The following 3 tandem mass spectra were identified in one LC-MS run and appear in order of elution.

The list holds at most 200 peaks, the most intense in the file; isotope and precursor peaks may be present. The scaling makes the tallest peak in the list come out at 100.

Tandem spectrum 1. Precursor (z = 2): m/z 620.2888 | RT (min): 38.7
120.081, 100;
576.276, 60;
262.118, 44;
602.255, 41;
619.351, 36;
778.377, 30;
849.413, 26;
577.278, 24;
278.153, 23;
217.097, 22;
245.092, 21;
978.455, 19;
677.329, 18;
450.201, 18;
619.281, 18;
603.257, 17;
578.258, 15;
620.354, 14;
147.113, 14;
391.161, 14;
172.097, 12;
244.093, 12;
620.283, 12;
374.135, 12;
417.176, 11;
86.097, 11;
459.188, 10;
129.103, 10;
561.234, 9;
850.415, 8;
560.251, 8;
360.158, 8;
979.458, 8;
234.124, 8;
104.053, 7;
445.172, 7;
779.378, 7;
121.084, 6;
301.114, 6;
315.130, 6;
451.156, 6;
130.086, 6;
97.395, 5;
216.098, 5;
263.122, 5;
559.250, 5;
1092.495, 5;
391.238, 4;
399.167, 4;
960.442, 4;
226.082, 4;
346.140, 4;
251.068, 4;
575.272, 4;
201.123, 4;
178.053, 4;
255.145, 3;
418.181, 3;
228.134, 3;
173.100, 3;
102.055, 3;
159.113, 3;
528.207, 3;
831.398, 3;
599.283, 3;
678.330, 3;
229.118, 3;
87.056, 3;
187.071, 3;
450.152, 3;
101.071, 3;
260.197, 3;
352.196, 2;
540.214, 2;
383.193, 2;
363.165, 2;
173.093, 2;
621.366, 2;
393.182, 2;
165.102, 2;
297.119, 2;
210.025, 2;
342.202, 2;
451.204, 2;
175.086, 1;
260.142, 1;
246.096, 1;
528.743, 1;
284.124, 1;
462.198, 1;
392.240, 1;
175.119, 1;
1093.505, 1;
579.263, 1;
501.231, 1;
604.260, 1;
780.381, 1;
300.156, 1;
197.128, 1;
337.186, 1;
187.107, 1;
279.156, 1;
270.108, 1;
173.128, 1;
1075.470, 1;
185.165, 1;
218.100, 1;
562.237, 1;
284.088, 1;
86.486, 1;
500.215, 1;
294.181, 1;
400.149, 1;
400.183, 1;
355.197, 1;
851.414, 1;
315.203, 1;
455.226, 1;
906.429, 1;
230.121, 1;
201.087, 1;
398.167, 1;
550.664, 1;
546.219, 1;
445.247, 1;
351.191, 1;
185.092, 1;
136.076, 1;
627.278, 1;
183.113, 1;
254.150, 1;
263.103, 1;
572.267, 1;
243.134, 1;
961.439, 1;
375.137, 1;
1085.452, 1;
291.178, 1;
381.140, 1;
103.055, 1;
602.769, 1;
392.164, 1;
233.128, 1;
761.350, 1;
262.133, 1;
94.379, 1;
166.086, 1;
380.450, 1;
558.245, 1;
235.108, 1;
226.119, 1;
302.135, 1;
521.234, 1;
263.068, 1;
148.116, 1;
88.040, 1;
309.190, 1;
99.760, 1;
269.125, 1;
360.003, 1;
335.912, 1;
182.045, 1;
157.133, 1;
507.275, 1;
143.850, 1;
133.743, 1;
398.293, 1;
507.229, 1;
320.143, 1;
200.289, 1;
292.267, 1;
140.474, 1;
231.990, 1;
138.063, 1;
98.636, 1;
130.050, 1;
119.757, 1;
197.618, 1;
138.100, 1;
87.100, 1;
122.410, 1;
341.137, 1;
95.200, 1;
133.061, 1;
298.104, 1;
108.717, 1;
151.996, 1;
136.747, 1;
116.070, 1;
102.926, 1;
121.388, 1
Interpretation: FNEATVQGDMK
Confidence: almost certain
Labelled peaks: {"87.056": "imm(N)", "88.040": "imm(D)", "101.071": "imm(Q)", "102.055": "imm(E)", "104.053": "imm(M)", "120.081": "imm(F)", "121.084": "imm(F) isotope", "129.103": "y1-H2O", "130.086": "y1-NH3", "147.113": "y1", "148.116": "y1 isotope", "173.093": "int(AT)", "173.128": "int(TV-CO)", "183.113": "int(TV-H2O)", "201.087": "int(EA)", "201.123": "int(TV)", "216.098": "int(NE-CO)", "226.082": "int(NE-H2O)", "228.134": "int(VQ)", "234.124": "a2", "244.093": "int(NE)", "245.092": "b2-NH3", "246.096": "b2-NH3 isotope", "260.142": "y2-H2O", "262.118": "b2", "278.153": "y2", "279.156": "y2 isotope", "284.124": "int(EAT-H2O)", "297.119": "int(NEA-H2O)", "301.114": "int(QGD)", "302.135": "int(EAT)", "315.130": "int(NEA)", "363.165": "a3", "374.135": "b3-NH3", "375.137": "b3-NH3 isotope", "391.161": "b3", "392.164": "b3 isotope", "393.182": "y3", "400.183": "int(VQGD)", "445.172": "b4-NH3", "450.201": "y4", "451.204": "y4 isotope", "462.198": "b4", "546.219": "b5-NH3", "560.251": "y5-H2O", "561.234": "y5-NH3", "562.237": "y5-NH3 isotope", "578.258": "y5", "579.263": "y5 isotope", "620.283": "p 2+", "677.329": "y6", "678.330": "y6 isotope", "761.350": "y7-NH3", "778.377": "y7", "779.378": "y7 isotope", "780.381": "y7 2nd isotope", "831.398": "y8-H2O", "849.413": "y8", "850.415": "y8 isotope", "851.414": "y8 2nd isotope", "960.442": "y9-H2O", "961.439": "y9-H2O isotope", "978.455": "y9", "979.458": "y9 isotope", "1092.495": "y10", "1093.505": "y10 isotope"}

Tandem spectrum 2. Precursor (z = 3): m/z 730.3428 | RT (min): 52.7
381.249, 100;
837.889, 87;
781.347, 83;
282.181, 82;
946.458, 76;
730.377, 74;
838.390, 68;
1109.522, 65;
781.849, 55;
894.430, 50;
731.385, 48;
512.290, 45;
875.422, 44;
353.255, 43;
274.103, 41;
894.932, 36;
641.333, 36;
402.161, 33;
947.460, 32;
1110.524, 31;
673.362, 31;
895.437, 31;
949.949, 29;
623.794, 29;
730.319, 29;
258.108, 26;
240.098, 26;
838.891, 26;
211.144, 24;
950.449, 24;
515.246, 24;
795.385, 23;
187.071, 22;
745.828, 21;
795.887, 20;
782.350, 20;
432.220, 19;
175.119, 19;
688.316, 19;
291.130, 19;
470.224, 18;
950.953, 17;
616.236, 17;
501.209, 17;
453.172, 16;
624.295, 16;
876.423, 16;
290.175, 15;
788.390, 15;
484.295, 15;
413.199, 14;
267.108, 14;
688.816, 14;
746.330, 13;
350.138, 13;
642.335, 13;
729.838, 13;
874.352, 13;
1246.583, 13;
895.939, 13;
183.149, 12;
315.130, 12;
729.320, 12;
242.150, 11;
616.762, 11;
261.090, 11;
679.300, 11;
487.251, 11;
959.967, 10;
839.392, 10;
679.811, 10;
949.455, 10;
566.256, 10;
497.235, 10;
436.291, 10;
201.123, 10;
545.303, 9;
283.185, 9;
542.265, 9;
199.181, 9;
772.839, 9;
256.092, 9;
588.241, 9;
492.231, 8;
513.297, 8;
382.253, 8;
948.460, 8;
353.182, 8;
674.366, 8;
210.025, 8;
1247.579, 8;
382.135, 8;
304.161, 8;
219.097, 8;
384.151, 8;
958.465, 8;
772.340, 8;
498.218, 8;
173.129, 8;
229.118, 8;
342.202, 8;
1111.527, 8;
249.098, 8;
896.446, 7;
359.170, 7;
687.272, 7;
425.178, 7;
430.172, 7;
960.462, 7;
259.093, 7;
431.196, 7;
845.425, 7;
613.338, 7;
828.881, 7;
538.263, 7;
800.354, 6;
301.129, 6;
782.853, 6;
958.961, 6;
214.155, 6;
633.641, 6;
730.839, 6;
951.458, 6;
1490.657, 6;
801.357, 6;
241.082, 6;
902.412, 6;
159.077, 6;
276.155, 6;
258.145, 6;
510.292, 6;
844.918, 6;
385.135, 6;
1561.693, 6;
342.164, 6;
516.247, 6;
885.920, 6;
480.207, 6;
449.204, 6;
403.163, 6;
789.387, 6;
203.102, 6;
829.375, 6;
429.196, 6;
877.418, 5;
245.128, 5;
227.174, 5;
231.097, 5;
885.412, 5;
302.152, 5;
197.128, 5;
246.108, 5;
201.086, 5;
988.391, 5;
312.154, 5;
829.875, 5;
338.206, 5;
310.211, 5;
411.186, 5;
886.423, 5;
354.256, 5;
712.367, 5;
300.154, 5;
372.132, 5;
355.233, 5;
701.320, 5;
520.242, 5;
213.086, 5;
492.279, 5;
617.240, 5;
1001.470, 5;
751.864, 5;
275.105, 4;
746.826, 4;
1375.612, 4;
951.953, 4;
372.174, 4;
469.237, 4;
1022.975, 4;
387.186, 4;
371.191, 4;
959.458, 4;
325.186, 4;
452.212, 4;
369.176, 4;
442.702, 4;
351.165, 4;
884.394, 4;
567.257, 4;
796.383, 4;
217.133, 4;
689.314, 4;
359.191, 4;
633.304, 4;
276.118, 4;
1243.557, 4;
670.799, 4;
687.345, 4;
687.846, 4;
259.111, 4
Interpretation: SGEQLIADEHYASDQIQER
Confidence: almost certain
Labelled peaks: {"159.077": "int(AS)", "175.119": "y1", "187.071": "int(GE)", "199.181": "int(LI-CO)", "214.155": "int(QL-CO)", "227.174": "int(LI)", "240.098": "int(EQ-H2O)", "242.150": "int(QL)", "246.108": "a3", "249.098": "int(EH-H2O)", "256.092": "b3-H2O", "258.108": "int(EQ)", "259.111": "int(EQ) isotope", "267.108": "int(EH)", "274.103": "b3", "275.105": "b3 isotope", "300.154": "int(IAD)", "301.129": "int(HY)", "304.161": "y2", "315.130": "int(GEQ)", "353.182": "int(EQL-H2O)", "355.233": "int(QLI)", "371.191": "int(EQL)", "382.135": "int(DEH)", "384.151": "b4-H2O", "385.135": "b4-NH3", "402.161": "b4", "403.163": "b4 isotope", "429.196": "int(IADE)", "430.172": "int(EHY)", "432.220": "y3", "453.172": "int(ADEH)", "487.251": "a5", "497.235": "b5-H2O", "498.218": "b5-NH3", "501.209": "int(EHYA)", "515.246": "b5", "516.247": "b5 isotope", "545.303": "y4", "623.794": "y10 2+", "624.295": "y10 2+ isotope", "673.362": "y5", "674.366": "y5 isotope", "688.316": "y11 2+", "688.816": "y11 2+ isotope", "689.314": "y11 2+ 2nd isotope", "701.320": "b13 2+", "745.828": "y12 2+", "746.330": "y12 2+ isotope", "746.826": "y12 2+ 2nd isotope", "772.340": "y13-H2O 2+", "772.839": "y13-NH3 2+", "781.347": "y13 2+", "781.849": "y13 2+ isotope", "782.350": "y13 2+ 2nd isotope", "782.853": "y13 2+ 3rd isotope", "788.390": "y6", "789.387": "y6 isotope", "828.881": "y14-H2O 2+", "837.889": "y14 2+", "838.390": "y14 2+ isotope", "838.891": "y14 2+ 2nd isotope", "839.392": "y14 2+ 3rd isotope", "875.422": "y7", "876.423": "y7 isotope", "894.430": "y15 2+", "894.932": "y15 2+ isotope", "895.437": "y15 2+ 2nd isotope", "895.939": "y15 2+ 3rd isotope", "946.458": "y8", "947.460": "y8 isotope", "948.460": "y8 2nd isotope", "949.455": "y16-H2O 2+", "949.949": "y16-NH3 2+", "950.449": "y16-NH3 2+ isotope", "950.953": "y16-NH3 2+ 2nd isotope", "951.458": "y16-NH3 2+ 3rd isotope", "958.465": "y16 2+", "958.961": "y16 2+ isotope", "959.458": "y16 2+ 2nd isotope", "1022.975": "y17 2+", "1109.522": "y9", "1110.524": "y9 isotope", "1111.527": "y9 2nd isotope", "1243.557": "b11", "1246.583": "y10", "1247.579": "y10 isotope", "1375.612": "y11", "1490.657": "y12", "1561.693": "y13"}

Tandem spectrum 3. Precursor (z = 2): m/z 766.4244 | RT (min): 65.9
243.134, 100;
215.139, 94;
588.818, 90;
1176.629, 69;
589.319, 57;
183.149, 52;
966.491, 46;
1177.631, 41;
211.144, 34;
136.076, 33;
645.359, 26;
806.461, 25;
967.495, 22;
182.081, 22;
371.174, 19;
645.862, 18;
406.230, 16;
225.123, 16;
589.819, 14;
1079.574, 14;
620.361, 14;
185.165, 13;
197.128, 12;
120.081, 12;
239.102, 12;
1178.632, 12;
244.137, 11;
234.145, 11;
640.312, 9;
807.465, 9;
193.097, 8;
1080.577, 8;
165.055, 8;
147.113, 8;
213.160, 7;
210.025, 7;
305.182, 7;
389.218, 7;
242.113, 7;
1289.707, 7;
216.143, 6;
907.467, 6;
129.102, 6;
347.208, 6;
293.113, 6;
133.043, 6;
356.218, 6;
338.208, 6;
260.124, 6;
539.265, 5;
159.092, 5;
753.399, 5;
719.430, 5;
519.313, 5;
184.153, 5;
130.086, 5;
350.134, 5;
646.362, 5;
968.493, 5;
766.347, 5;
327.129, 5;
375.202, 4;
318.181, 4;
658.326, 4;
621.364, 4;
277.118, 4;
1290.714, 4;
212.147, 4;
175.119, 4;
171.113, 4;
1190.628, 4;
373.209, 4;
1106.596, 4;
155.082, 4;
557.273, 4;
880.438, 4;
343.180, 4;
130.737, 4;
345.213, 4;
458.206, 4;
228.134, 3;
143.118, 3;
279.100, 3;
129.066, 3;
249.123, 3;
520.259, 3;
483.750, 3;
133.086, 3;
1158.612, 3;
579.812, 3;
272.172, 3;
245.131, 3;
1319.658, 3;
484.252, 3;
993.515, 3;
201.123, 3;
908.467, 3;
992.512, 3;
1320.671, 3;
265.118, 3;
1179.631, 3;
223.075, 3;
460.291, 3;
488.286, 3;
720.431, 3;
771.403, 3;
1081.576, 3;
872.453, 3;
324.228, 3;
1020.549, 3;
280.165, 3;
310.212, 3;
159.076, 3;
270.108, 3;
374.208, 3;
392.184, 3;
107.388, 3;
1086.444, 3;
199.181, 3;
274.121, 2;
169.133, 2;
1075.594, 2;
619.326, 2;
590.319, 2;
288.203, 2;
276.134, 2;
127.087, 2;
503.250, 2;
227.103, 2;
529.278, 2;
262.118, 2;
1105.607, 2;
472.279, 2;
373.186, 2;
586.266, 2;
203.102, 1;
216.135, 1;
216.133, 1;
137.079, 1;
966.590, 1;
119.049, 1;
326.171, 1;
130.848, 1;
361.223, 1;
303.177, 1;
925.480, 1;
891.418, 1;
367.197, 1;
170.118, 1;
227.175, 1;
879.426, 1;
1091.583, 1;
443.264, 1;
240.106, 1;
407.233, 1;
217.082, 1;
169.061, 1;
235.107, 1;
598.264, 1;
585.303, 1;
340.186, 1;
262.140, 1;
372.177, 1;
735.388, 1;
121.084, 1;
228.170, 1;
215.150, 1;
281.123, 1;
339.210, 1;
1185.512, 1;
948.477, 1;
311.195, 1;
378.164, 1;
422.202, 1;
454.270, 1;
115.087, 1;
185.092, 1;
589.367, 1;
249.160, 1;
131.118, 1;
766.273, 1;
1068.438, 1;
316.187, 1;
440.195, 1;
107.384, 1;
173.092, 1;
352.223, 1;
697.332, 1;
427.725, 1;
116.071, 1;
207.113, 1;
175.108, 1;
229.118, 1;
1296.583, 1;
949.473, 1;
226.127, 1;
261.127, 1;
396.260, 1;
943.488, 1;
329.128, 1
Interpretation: EILPLC[+57.0215]SVTITASK
Confidence: almost certain
Labelled peaks: {"129.102": "y1-H2O", "130.086": "y1-NH3", "133.043": "imm(C(cam))", "147.113": "y1", "155.082": "int(TA-H2O)", "159.076": "int(AS)", "173.092": "int(TA)", "183.149": "int(LP-CO)", "184.153": "int(LP-CO) isotope", "199.181": "int(IL-CO)", "201.123": "int(VT)", "211.144": "int(LP)", "212.147": "int(LP) isotope", "215.139": "a2", "216.133": "y2-H2O", "225.123": "b2-H2O", "226.127": "b2-H2O isotope", "227.175": "int(IL)", "234.145": "y2", "242.113": "int(TAS-H2O)", "243.134": "b2", "244.137": "b2 isotope", "260.124": "int(TAS)", "261.127": "int(TAS) isotope", "274.121": "int(LC[+57.0215])", "305.182": "y3", "316.187": "int(TIT)", "324.228": "int(ILP)", "338.208": "b3-H2O", "339.210": "b3-H2O isotope", "356.218": "b3", "371.174": "int(PLC[+57.0215])", "372.177": "int(PLC[+57.0215]) isotope", "373.209": "int(ITAS)", "406.230": "y4", "407.233": "y4 isotope", "458.206": "int(PLC[+57.0215]S)", "483.750": "y9 2+", "484.252": "y9 2+ isotope", "519.313": "y5", "557.273": "int(PLC[+57.0215]SV)", "579.812": "y11-H2O 2+", "588.818": "y11 2+", "589.319": "y11 2+ isotope", "589.819": "y11 2+ 2nd isotope", "590.319": "y11 2+ 3rd isotope", "620.361": "y6", "621.364": "y6 isotope", "645.359": "y12 2+", "645.862": "y12 2+ isotope", "646.362": "y12 2+ 2nd isotope", "658.326": "int(PLC[+57.0215]SVT)", "719.430": "y7", "720.431": "y7 isotope", "806.461": "y8", "807.465": "y8 isotope", "948.477": "y9-H2O", "949.473": "y9-H2O isotope", "966.491": "y9", "967.495": "y9 isotope", "968.493": "y9 2nd isotope", "1079.574": "y10", "1080.577": "y10 isotope", "1081.576": "y10 2nd isotope", "1158.612": "y11-H2O", "1176.629": "y11", "1177.631": "y11 isotope", "1178.632": "y11 2nd isotope", "1179.631": "y11 3rd isotope", "1289.707": "y12", "1290.714": "y12 isotope"}

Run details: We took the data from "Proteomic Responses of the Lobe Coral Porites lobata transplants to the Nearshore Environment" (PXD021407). This sample is of Porites lobata origin. The sample: material: coral fragment; extract: host S9 post-mitochondrial protein fraction, tryptic digest. Digestion protease: trypsin. Instrument: Q Exactive; fragmentation: HCD.